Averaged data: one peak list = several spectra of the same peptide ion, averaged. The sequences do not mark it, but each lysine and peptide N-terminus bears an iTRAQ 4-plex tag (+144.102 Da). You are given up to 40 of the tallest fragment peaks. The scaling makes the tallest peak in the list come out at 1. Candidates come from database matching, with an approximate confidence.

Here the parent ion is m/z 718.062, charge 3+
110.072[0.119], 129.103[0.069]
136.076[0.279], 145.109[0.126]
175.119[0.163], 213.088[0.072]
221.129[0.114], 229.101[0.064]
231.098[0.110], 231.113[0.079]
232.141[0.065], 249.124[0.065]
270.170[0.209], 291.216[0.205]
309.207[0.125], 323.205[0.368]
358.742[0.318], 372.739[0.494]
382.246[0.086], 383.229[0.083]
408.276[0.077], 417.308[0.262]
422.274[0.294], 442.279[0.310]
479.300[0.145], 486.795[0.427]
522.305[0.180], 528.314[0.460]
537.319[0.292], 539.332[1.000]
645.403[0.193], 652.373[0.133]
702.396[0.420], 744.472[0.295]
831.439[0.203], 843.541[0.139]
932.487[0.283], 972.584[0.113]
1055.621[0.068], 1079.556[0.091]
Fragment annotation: y1 +R 175.119; y2 +G 232.141; y4 +PL 442.279; y5 +P 539.332; y5²⁺ 270.170; y6 +Y 702.396; y7 +E 831.439; y8 +T 932.487; y9 +F 1079.556; b1 +K 417.308; b3 +PM 645.403; b3²⁺ 323.205; b4 +V 744.472; b4²⁺ 372.739; b5 +V 843.541; b5²⁺ 422.274; b6 +E 972.584; b6²⁺ 486.795; b7²⁺ +T 537.319; y5-NH3 522.305; b7-H2O 1055.621; b7-H2O²⁺ 528.314; b9-H2O²⁺ 652.373; ET-H2O internal 213.088; TF-CO internal 221.129; PM internal 229.101; ET internal 231.098; MV internal 231.113; TF internal 249.124; Y immonium 136.076; cleaved tag 145.109
Peptide call: KPMVVETFTEYPPLGR
Conf.: 0.99
Mods: only the fixed ones | Theoretical neutral mass: 2151.1642 Da | Explained intensity: 86% | Cleavages seen: 13 of 15

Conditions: Sample source (organism): Plasmodium falciparum. The peptide ions were fragmented by HCD.